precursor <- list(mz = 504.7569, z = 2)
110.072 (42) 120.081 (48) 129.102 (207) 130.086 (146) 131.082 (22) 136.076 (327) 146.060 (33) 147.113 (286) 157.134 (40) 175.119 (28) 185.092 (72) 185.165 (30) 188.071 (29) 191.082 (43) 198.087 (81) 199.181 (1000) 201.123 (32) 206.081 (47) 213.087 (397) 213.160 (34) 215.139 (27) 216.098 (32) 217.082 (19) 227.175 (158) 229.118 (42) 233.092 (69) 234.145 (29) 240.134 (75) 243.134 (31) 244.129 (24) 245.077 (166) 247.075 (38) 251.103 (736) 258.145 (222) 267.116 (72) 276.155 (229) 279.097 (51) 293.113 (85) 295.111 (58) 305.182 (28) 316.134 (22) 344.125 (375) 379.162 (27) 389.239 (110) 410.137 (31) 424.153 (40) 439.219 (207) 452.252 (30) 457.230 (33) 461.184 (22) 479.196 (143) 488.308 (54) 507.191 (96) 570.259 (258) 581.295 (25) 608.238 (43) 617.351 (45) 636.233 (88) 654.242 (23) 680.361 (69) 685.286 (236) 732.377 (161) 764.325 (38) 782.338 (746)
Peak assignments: {"147.113": "y1 +K", "276.155": "y2 +E", "439.219": "y3 +Y", "570.259": "y4 +M", "685.286": "y5 +D", "782.338": "y6 +P", "227.175": "b2 +II", "129.102": "y1-H2O", "130.086": "y1-NH3", "258.145": "y2-H2O", "764.325": "y6-H2O", "199.181": "a2", "185.092": "internal-PD-CO", "213.087": "internal-PD", "247.075": "internal-DM", "267.116": "internal-MY-CO", "293.113": "internal-YE", "295.111": "internal-MY", "344.125": "internal-PDM", "410.137": "internal-DMY", "424.153": "internal-MYE", "507.191": "internal-PDMY", "636.233": "internal-PDMYE", "136.076": "Imm-Y"}
Best candidate: IIPDMYEK (confidence 0.99)
Formula: C46H73N9O14S | Calculated monoisotopic mass: 1007.4998 Da | Share of listed intensity explained: 67% | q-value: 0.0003 | Neutral mass: 1007.499 Da

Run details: The study's record names Spodoptera frugiperda and Trichoplusia ni. Sample conditions: strain: Sf21; material: cells; extract: tryptic peptides, high pH reversed-phase prefractionated; method: MaxQuant Andromeda peak list, HCD FTMS. Peptides were produced with trypsin as the protease. Peaks come from MaxQuant's processed lists, in which most multiply charged fragments are given as 1+.